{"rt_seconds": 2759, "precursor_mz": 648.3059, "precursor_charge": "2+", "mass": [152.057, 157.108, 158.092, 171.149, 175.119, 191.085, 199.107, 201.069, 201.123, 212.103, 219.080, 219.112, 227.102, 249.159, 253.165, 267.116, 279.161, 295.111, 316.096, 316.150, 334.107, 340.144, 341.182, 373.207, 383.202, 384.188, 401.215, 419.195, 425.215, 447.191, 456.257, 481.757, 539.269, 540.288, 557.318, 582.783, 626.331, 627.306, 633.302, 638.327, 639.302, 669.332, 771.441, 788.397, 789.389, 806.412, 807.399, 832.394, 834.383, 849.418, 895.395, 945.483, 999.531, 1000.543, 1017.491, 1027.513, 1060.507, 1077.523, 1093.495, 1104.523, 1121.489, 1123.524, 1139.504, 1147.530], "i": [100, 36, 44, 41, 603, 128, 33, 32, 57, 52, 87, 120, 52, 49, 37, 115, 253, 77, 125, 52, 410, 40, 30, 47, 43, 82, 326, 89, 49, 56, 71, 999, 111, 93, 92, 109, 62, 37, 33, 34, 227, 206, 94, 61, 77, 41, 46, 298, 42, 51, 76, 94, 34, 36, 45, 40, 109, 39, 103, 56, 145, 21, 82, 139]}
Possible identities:
1. MSDLYERPER | 99%
Theoretical neutral mass: 1294.5976 Da
Error: -0.3 ppm
Intensity explained: 73%
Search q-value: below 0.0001
Protein's organism: Ruegeria pomeroyi
Annotated peaks: 157.108 -> y1-H2O, 158.092 -> y1-NH3, 175.119 -> y1, 191.085 -> a2, 199.107 -> int(PE-CO), 201.069 -> b2-H2O, 219.080 -> b2, 227.102 -> int(PE), 316.096 -> b3-H2O, 316.150 -> int(SDL), 334.107 -> b3, 383.202 -> y3-H2O, 384.188 -> y3-NH3, 401.215 -> y3, 419.195 -> a4, 425.215 -> y6^2, 447.191 -> b4, 481.757 -> y7^2, 539.269 -> y8^2, 540.288 -> y4-NH3, 557.318 -> y4, 582.783 -> y9^2, 639.302 -> p-H2O^2, 669.332 -> y5-NH3, 832.394 -> y6-NH3, 849.418 -> y6, 895.395 -> b7, 945.483 -> y7-NH3, 1060.507 -> y8-NH3, 1077.523 -> y8, 1093.495 -> a9, 1121.489 -> b9, 1147.530 -> y9-NH3

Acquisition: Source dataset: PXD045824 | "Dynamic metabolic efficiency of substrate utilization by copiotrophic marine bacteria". Organisms in this study: Alteromonas macleodii and Ruegeria pomeroyi DSS-3. The sample was digested using trypsin. The measurements were made on Orbitrap Fusion.